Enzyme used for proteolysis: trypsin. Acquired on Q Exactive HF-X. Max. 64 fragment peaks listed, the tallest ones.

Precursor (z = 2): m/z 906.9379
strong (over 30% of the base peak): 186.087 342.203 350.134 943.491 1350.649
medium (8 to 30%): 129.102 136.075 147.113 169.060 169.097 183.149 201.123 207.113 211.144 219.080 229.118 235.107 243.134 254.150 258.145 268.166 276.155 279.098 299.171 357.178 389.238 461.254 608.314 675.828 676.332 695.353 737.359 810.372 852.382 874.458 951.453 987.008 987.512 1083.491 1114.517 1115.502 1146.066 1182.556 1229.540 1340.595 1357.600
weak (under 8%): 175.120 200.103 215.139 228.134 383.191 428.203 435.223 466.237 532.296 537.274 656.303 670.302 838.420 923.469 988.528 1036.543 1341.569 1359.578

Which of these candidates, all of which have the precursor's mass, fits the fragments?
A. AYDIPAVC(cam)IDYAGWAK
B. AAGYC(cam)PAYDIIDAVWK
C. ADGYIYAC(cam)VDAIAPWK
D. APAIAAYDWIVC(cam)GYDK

A, AYDIPAVC(cam)IDYAGWAK. b and y ions matched: 11 for A, 2 for B, 1 for C and 2 for D.

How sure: 0.99
Peak identities: 147.113 y1 | 461.254 y4 | 695.353 y6 | 810.372 y7 | 923.469 y8 | 1083.491 y9 | 1182.556 y10 | 1350.649 y12 | 675.828 y12^2 | 235.107 b2 | 350.134 b3 | 129.102 y1-18 | 201.123 y2-17 | 207.113 a2 | 268.166 int(PAV) | 656.303 int(PAVC(cam)ID) | 136.075 immonium Y | 676.332 y12^2 M+1